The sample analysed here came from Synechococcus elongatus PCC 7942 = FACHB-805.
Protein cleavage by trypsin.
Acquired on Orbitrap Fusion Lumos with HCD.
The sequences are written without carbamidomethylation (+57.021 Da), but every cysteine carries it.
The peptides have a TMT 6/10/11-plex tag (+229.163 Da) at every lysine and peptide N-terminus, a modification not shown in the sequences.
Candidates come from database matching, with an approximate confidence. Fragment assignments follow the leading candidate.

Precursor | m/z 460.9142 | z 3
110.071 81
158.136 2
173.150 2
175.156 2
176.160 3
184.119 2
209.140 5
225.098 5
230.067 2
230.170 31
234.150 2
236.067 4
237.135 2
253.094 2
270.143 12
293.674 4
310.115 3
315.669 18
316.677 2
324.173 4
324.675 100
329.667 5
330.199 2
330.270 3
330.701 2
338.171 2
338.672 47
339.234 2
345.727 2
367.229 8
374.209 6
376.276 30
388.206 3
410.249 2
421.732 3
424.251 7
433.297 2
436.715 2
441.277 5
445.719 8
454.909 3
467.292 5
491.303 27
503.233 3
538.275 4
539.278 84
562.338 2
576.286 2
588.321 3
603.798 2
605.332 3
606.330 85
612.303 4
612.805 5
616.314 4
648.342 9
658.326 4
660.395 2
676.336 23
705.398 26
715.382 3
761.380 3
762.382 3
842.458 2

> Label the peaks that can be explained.
- 376.28: y(1)
- 491.30: y(2)
- 606.33: y(3)
- 705.40: y(4)
- 842.46: y(5)
- 421.73: y(5) 2+
- 367.23: b(1)
- 184.12: b(1) 2+
- 424.25: b(2)
- 539.28: b(3)
- 270.14: b(3) 2+
- 676.34: b(4)
- 338.67: b(4) 2+
- 388.21: b(5) 2+
- 445.72: b(6) 2+
- 503.23: b(7) 2+
- 588.32: y(3)-H2O
- 658.33: b(4)-H2O
- 329.67: b(4)-H2O 2+
- 436.72: b(6)-H2O 2+
- 339.23: a(1)
- 648.34: a(4)
- 454.91: precursor-H2O 3+
- 209.14: int HV-CO
- 225.10: int DH-CO
- 237.14: int HV
- 253.09: int DH
- 310.12: int GDH
- 110.07: immonium H
- 230.17: whole tag

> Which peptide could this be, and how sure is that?
* HGDHVDDK (confidence 99%)

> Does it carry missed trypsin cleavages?
Zero.

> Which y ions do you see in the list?
y1, y2, y3, y4 and y5.